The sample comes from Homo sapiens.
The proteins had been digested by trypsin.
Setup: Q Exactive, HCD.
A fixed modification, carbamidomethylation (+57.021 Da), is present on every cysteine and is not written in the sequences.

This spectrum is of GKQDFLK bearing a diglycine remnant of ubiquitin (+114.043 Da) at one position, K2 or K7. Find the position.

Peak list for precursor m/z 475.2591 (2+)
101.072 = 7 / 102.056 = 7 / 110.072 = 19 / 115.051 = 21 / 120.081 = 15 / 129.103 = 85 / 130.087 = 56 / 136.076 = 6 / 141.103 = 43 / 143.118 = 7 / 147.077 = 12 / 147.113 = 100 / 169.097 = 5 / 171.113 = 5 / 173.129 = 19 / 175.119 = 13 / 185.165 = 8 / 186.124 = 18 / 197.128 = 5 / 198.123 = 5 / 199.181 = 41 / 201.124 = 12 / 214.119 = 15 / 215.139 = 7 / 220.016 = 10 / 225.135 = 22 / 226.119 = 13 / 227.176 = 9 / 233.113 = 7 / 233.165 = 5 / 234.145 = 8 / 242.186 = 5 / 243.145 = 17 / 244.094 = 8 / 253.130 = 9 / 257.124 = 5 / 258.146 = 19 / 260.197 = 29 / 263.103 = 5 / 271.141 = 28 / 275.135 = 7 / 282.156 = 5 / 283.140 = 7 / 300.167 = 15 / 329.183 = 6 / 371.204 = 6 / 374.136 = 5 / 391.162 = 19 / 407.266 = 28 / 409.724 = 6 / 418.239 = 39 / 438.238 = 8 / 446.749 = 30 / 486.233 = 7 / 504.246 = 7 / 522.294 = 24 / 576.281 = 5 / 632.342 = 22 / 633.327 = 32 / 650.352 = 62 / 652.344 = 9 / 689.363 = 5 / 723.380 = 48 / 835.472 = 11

Checked against y1 at 147.113, y2 at 260.197 and y5 at 650.352: K2 fits, no fit for K7. The site of modification is K2; the peptide is GK(gg)QDFLK.

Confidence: 99%
Marked peaks: 101.07 = Imm-Q; 120.08 = Imm-F; 129.10 = y1-H2O; 130.09 = y1-NH3; 147.11 = y1; 242.19 = y2-H2O; 260.20 = y2; 282.16 = b2-H2O; 283.14 = b2-NH3; 300.17 = b2; 391.16 = internal QDF; 407.27 = y3; 438.24 = y6-NH3^2; 446.75 = y6^2; 486.23 = internal K(gg)QD; 504.25 = internal QDFL; 522.29 = y4; 632.34 = y5-H2O; 633.33 = y5-NH3; 650.35 = y5